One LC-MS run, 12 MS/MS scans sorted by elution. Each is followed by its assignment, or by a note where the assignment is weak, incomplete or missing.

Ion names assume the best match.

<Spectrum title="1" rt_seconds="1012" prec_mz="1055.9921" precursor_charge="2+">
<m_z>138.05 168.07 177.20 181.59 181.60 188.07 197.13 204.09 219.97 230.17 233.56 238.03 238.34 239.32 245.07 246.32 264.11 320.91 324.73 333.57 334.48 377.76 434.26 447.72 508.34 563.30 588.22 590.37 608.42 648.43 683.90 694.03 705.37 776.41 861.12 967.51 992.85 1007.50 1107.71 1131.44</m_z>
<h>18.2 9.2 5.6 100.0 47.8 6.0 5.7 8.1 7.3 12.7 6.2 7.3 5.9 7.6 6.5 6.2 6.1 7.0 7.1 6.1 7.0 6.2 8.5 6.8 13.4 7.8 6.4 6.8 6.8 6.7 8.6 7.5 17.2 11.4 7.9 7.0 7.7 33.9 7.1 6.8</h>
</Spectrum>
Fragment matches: 434.26 is b(1) | 508.34 is y(2) | 563.30 is b(2) | 705.37 is b(4) | 776.41 is b(5) | 967.51 is y(7)
Proposed peptide: (+304.21)-EEAAAGS(+79.97)GSTGEGDGK(+304.21)
Reliability: low
Next best: (+304.21)-EEAAAGSGS(+79.97)TGEGDGK(+304.21), very low
Localization is not certain.
Neutral mass: 2109.970 Da

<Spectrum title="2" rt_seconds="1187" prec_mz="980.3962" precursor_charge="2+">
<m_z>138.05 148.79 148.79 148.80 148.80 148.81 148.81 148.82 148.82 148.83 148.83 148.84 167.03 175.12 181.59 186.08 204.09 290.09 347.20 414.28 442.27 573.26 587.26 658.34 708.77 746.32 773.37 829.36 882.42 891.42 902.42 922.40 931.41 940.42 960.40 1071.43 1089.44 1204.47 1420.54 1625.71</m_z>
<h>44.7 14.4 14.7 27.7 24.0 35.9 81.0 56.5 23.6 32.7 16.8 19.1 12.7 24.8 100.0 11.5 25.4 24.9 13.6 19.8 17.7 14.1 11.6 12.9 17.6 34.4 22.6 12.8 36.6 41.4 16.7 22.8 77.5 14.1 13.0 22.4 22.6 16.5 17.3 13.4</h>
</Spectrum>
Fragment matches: 175.12 is y(1) | 347.20 is y(3) | 414.28 is a(1) | 442.27 is b(1) | 587.26 is b(8)-98(2+) | 658.34 is b(3) | 708.77 is b(9)-98(2+) | 746.32 is y(6) | 773.37 is b(4) | 829.36 is y(7)-98 | 902.42 is b(5) | 931.41 is prec-98(2+) | 960.40 is y(8)-98 | 1089.44 is y(9)-98 | 1204.47 is y(10)-98 | 1420.54 is y(12)-98
Proposed peptide: (+304.21)-HTDDEMT(+79.97)GY(+79.97)VATR
Reliability: very high
Modifications: a TMTpro tag on the N-terminus, phosphorylation on T7 and phosphorylation on Y9; Elemental formula: C69[13C]7H121N19[15N]2O33P2S; Error: -1.5 ppm; Cleavages seen: 7 of 12; Neutral mass: 1958.778 Da; Order taken from the database: T2-D3, M6-T7, G8-V10, A11-T12

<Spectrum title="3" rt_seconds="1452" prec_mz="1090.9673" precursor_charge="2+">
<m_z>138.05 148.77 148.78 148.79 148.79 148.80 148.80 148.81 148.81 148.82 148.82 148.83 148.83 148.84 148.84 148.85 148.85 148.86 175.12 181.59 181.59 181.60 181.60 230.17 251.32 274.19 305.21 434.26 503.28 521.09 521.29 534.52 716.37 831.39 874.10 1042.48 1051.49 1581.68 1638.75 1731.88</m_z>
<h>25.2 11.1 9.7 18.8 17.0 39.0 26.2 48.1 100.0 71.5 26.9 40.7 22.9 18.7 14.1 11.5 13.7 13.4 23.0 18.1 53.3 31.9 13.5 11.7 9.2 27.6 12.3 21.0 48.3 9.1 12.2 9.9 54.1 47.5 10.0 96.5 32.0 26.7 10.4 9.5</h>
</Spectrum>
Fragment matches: 175.12 is y(1) | 274.19 is y(2) | 305.21 is whole tag | 434.26 is b(1) | 503.28 is b(2)-18 | 521.29 is b(2) | 716.37 is y(6) | 831.39 is y(7)
Proposed peptide: (+304.21)-ESPEGS(+79.97)YTDDANQEVR
Reliability: low
Next best: (+304.21)-ESPEGSY(+79.97)TDDANQEVR, very low; (+304.21)-ES(+79.97)PEGSYTDDANQEVR, very low; (+304.21)-ESPEGSYT(+79.97)DDANQEVR, very low
Localization is not certain.
Neutral mass: 2179.920 Da

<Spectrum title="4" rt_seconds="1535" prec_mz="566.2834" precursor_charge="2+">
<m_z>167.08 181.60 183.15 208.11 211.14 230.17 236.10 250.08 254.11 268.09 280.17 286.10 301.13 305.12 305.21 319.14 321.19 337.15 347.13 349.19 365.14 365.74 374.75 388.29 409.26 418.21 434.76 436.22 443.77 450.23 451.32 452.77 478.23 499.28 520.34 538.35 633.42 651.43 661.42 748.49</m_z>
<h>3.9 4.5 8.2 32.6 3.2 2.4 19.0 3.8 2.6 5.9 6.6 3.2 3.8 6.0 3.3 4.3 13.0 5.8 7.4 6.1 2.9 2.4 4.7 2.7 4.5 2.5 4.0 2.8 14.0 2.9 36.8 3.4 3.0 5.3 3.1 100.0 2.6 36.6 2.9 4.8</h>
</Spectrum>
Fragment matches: 183.15 is int PL-28 | 211.14 is int PL | 286.10 is b(3)-98 | 305.21 is whole tag | 365.74 is y(4)-18(2+) | 374.75 is y(4)(2+) | 409.26 is y(5)-98(2+) | 451.32 is y(1) | 452.77 is y(6)-98(2+) | 520.34 is y(2)-18 | 538.35 is y(2) | 633.42 is y(3)-18 | 651.43 is y(3) | 748.49 is y(4)
Proposed peptide: (+42.01)-SSS(+79.97)PLSK(+304.21)
Reliability: high
Modifications: acetylation on the N-terminus, phosphorylation on S3 and a TMTpro tag on K7; Elemental formula: C39[13C]7H80N9[15N]2O19P; Error: -2.0 ppm; Cleavages seen: 4 of 6; Neutral mass: 1130.552 Da; Order taken from the database: S1-S3

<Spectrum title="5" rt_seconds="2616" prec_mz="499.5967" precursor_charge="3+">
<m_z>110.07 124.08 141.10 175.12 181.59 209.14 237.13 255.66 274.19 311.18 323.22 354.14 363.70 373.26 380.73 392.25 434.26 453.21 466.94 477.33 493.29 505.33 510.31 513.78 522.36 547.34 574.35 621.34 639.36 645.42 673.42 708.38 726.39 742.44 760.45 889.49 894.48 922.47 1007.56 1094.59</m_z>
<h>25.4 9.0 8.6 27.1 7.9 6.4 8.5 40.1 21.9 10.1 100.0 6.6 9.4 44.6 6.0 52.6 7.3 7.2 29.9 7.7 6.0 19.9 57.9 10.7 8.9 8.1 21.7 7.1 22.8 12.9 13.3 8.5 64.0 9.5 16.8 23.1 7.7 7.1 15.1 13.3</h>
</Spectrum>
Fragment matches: 110.07 is Imm-H | 175.12 is y(1) | 209.14 is int HV-28 | 237.13 is int HV | 255.66 is y(4)(2+) | 274.19 is y(2) | 311.18 is y(5)-18(2+) | 354.14 is int SEH | 363.70 is y(6)(2+) | 373.26 is y(3) | 392.25 is b(1) | 453.21 is int VSEH | 466.94 is prec-98(3+) | 477.33 is a(2) | 493.29 is y(4)-17 | 505.33 is b(2) | 510.31 is y(4) | 513.78 is b(7)-98(2+) | 574.35 is b(3)-98 | 621.34 is y(5)-18 | 639.36 is y(5) | 673.42 is b(4)-98 | 708.38 is y(6)-18 | 726.39 is y(6) | 760.45 is b(5)-98 | 889.49 is b(6)-98 | 894.48 is y(8)-98 | 1007.56 is y(9)-98
Proposed peptide: (+304.21)-SIS(+79.97)VSEHVVR
Reliability: very high
Modifications: a TMTpro tag on the N-terminus and phosphorylation on S3; Elemental formula: C55[13C]7H107N16[15N]2O22P; Error: -2.5 ppm; Cleavages seen: 8 of 9; Neutral mass: 1495.768 Da; Order taken from the database: S3-V4

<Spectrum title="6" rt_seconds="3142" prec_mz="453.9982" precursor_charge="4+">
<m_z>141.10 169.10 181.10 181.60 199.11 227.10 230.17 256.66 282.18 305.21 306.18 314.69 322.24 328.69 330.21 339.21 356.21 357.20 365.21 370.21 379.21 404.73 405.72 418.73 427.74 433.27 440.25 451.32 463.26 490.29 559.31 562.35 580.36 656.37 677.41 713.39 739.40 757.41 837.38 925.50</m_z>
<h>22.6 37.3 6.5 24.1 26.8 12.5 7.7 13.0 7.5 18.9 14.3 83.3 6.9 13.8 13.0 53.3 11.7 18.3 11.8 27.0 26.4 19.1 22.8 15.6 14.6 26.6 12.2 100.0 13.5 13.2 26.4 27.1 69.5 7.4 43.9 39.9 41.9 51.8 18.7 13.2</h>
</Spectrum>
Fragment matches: 141.10 is int PA-28 | 169.10 is int PA | 181.10 is int PT-18 | 199.11 is int PT | 227.10 is int PE | 282.18 is int PAL | 305.21 is whole tag | 330.21 is y(3)-18(2+) | 339.21 is y(3)(2+) | 433.27 is b(1) | 451.32 is y(1) | 490.29 is b(2) | 559.31 is b(3)-98 | 562.35 is y(2)-18 | 580.36 is y(2) | 656.37 is b(4)-98 | 677.41 is y(3) | 757.41 is b(5)-98 | 837.38 is b(5)-18 | 925.50 is b(7)-98
Proposed peptide: (+304.21)-QGS(+79.97)PTPALPEK(+304.21)
Reliability: very high
Modifications: a TMTpro tag on the N-terminus, phosphorylation on S3 and a TMTpro tag on K11; Elemental formula: C65[13C]14H132N15[15N]4O26P; Error: -2.3 ppm; Cleavages seen: 5 of 10; Neutral mass: 1811.964 Da; Order taken from the database: S3-L8

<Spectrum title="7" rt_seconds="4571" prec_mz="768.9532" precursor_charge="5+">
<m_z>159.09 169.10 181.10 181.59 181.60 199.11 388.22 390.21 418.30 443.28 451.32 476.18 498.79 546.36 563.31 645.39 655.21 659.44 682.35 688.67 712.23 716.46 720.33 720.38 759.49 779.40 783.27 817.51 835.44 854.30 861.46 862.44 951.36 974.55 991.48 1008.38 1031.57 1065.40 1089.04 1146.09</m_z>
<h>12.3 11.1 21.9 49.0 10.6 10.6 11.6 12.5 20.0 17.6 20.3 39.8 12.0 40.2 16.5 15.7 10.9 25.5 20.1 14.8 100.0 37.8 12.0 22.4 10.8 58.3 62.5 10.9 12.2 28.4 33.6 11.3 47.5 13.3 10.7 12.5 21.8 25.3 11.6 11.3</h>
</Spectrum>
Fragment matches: 169.10 is int PA | 181.10 is int TP-18 | 199.11 is int TP | 418.30 is b(1) | 476.18 is y(8)(2+) | 546.36 is b(2) | 655.21 is y(4) | 659.44 is b(3) | 712.23 is y(5) | 716.46 is b(4) | 783.27 is y(6) | 817.51 is b(5) | 854.30 is y(7) | 951.36 is y(8) | 1008.38 is y(9) | 1065.40 is y(10)
Proposed peptide: (+304.21)-LQLGTS(+79.97)QEGQGQTGSHGELLTPTAGGPAAGC(+57.02)C(+57.02)C(+57.02)R
Reliability: very low
Next best: (+304.21)-LQLGTSQEGQGQTGSHGELLT(+79.97)PTAGGPAAGC(+57.02)C(+57.02)C(+57.02)R, very low; (+304.21)-LQLGTSQEGQGQTGS(+79.97)HGELLTPTAGGPAAGC(+57.02)C(+57.02)C(+57.02)R, very low; (+304.21)-LQLGTSQEGQGQTGSHGELLTPT(+79.97)AGGPAAGC(+57.02)C(+57.02)C(+57.02)R, very low
Localization is not certain.
Neutral mass: 3839.730 Da

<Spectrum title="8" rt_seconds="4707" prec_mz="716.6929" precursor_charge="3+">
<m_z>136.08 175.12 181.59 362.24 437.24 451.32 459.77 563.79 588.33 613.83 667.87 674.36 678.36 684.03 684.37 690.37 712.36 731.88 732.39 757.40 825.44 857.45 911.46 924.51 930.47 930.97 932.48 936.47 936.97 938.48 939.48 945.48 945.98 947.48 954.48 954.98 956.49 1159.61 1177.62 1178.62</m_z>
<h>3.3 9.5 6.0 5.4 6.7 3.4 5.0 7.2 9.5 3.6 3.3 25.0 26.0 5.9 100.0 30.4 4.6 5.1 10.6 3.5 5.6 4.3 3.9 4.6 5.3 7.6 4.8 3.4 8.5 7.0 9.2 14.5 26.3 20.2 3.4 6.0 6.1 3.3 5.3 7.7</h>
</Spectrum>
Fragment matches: 136.08 is Imm-Y | 175.12 is y(1) | 362.24 is b(1) | 437.24 is b(5)(2+) | 563.79 is b(8)-98(2+) | 588.33 is b(3) | 684.03 is prec-98(3+) | 712.36 is y(6) | 731.88 is y(13)-98(2+) | 825.44 is y(7) | 924.51 is y(8) | 1177.62 is y(11)-98 | 1178.62 is y(11)-98 iso1
Proposed peptide: (+304.21)-GPEERPSS(+79.97)VLSSLSYR
Reliability: low
Next best: (+304.21)-GPEERPS(+79.97)SVLSSLSYR, very low
Localization is not certain.
Neutral mass: 2147.057 Da

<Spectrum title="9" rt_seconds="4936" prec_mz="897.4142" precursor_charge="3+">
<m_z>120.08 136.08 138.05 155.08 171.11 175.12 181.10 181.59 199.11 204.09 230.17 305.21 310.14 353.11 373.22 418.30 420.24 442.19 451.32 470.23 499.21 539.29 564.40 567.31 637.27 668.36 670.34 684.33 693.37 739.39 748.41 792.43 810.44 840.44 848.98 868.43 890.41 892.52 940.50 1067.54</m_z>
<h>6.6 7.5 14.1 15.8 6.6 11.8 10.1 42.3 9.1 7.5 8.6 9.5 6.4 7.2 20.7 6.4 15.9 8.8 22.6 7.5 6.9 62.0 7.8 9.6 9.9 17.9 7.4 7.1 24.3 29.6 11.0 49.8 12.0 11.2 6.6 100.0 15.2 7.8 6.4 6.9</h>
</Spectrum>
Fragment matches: 120.08 is Imm-F | 155.08 is int PG | 171.11 is int PT-28 | 175.12 is y(1) | 181.10 is int PT-18 | 199.11 is int PT | 305.21 is whole tag | 373.22 is y(3) | 420.24 is b(1) | 442.19 is int PTEN | 499.21 is int PTENG | 539.29 is y(5)-98 | 567.31 is b(2) | 637.27 is y(5) | 668.36 is b(3) | 739.39 is b(4) | 792.43 is y(8)-98 | 840.44 is a(5) | 868.43 is b(5) | 890.41 is y(8)
Proposed peptide: (+304.21)-DFTAEPTENGSEAFPGVPS(+79.97)PTR
Reliability: high
Modifications: a TMTpro tag on the N-terminus and phosphorylation on S19; Elemental formula: C108[13C]7H174N27[15N]2O43P; Error: -1.0 ppm; Cleavages seen: 9 of 21; Neutral mass: 2689.221 Da; Order taken from the database: P6-F14, P15-V17, P18-S19, P20-T21

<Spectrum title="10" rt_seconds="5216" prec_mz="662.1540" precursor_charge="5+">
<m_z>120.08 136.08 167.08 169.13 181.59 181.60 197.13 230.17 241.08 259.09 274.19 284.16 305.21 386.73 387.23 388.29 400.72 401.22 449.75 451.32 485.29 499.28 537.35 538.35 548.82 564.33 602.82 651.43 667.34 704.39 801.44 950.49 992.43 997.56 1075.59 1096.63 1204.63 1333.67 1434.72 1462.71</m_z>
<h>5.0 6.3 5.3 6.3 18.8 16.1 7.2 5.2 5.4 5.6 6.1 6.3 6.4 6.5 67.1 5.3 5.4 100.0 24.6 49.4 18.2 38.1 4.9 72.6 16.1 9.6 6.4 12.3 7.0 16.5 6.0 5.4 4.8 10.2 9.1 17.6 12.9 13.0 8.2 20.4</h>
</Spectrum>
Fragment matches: 284.16 is int VPS | 305.21 is whole tag | 451.32 is y(1) | 538.35 is y(2) | 564.33 is b(3) | 651.43 is y(3) | 704.39 is b(5)-98 | 801.44 is b(6)-98 | 997.56 is b(8)-98 | 1096.63 is b(9)-98
Proposed peptide: (+304.21)-TSAAS(+79.97)PPVVPSAEQPRPIVEEELSK(+304.21)
Reliability: high
Modifications: a TMTpro tag on the N-terminus, phosphorylation on S5 and a TMTpro tag on K25; Elemental formula: C130[13C]14H239N32[15N]4O49P; Error: -2.1 ppm; Cleavages seen: 4 of 24; Neutral mass: 3305.734 Da; Order taken from the database: T1-A3, A4-E22

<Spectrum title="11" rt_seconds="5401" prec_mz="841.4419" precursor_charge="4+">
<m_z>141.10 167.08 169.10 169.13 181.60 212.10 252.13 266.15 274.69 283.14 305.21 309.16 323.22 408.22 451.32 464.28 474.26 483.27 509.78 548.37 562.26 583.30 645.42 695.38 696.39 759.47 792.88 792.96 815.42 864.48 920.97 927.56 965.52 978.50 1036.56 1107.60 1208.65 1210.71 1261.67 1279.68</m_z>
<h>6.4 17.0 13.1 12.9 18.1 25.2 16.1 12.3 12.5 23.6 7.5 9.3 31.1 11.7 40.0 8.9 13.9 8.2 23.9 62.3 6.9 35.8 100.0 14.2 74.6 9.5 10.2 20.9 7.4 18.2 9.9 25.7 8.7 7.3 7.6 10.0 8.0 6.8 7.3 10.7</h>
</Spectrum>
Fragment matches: 141.10 is int PA-28 | 169.10 is int PA | 212.10 is int PN | 274.69 is y(2)(2+) | 283.14 is int PAN | 305.21 is whole tag | 309.16 is int PNP | 323.22 is y(3)(2+) | 408.22 is int PNPV | 451.32 is y(1) | 464.28 is y(6)(2+) | 548.37 is y(2) | 583.30 is b(2) | 645.42 is y(3) | 696.39 is b(3) | 759.47 is y(4) | 864.48 is b(5) | 927.56 is y(6) | 965.52 is b(6) | 1036.56 is b(7) | 1107.60 is b(8) | 1208.65 is b(9) | 1210.71 is y(9) | 1261.67 is b(10)-18 | 1279.68 is b(10)
Proposed peptide: (+304.21)-YDIPATAATATS(+79.97)PTPNPVPSVPANPPK(+304.21)
Reliability: moderate
Next best: (+304.21)-YDIPATAATATSPT(+79.97)PNPVPSVPANPPK(+304.21), very low
Localization is not certain.
Neutral mass: 3361.738 Da

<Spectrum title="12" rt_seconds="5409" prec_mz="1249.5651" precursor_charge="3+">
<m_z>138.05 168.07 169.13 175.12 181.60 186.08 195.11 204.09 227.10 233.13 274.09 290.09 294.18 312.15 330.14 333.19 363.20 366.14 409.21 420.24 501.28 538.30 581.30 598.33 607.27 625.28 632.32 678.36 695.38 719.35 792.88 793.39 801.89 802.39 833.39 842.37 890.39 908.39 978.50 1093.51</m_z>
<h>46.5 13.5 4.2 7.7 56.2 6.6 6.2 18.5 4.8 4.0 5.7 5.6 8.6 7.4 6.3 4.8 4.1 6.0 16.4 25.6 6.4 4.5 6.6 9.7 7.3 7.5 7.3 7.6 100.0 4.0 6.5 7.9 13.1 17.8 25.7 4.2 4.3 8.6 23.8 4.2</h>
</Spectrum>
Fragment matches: 175.12 is y(1) | 195.11 is int PP | 227.10 is int EP | 294.18 is int PPV | 312.15 is int PVD | 333.19 is y(3) | 363.20 is int PPPA | 409.21 is int PPVD | 420.24 is b(1) | 501.28 is y(5) | 581.30 is y(6)-17 | 598.33 is y(6) | 625.28 is int PPVDSE | 632.32 is b(3) | 678.36 is y(7)-17 | 695.38 is y(7) | 719.35 is b(4) | 792.88 is y(16)-18(2+) | 793.39 is y(16)-18(2+) iso1 | 801.89 is y(16)(2+) | 802.39 is y(16)(2+) iso1 | 833.39 is b(5) | 978.50 is y(10) | 1093.51 is b(7)
Proposed peptide: (+304.21)-DPDSNPYS(+79.97)LLDTSEPEPPVDSEPGEPPPASAR
Reliability: low
Next best: (+304.21)-DPDSNPYSLLDTS(+79.97)EPEPPVDSEPGEPPPASAR, very low; (+304.21)-DPDSNPYSLLDT(+79.97)SEPEPPVDSEPGEPPPASAR, very low; (+304.21)-DPDSNPYSLLDTSEPEPPVDS(+79.97)EPGEPPPASAR, very low
Localization is not certain.
Neutral mass: 3745.673 Da

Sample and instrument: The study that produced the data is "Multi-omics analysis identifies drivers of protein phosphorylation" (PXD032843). Sample from Mus musculus. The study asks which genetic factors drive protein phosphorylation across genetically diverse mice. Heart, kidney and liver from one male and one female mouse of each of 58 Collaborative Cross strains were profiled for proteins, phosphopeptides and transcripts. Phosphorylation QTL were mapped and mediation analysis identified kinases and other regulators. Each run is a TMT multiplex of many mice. The sample: strain: Collaborative Cross strains (mixed in multiplex); material: heart; treatment: fasted 6 hours; extract: Fe-NTA phosphopeptide enrichment; multiplexed samples: male and female mice of 58 Collaborative Cross strains plus pooled reference. The proteins were cleaved with trypsin. The data were collected using HCD fragmentation.